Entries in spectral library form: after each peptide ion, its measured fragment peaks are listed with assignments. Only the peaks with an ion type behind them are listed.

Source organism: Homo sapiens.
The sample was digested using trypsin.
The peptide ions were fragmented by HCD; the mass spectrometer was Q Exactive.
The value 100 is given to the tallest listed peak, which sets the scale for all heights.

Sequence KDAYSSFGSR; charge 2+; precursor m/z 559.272
84.082[100] "Imm-K-17" | 88.040[4] "Imm-D" | 101.108[9] "a1" | 112.088[4] "Imm-R-17" | 120.082[10] "Imm-F" | 136.076[10] "Imm-Y" | 158.093[4] "y1-17" | 175.120[22] "y1" | 226.119[12] "b2-18" | 227.104[8] "b2-17"
244.130[11] "b2" | 297.156[4] "b3-18" | 298.141[4] "b3-17" | 315.168[4] "b3" | 550.265[3] "parent-18^2" | 550.760[7] "parent-17^2" | 553.275[8] "y5" | 640.308[28] "y6" | 803.371[15] "y7" | 874.409[31] "y8"
989.436[28] "y9"
Assignment confidence: 99%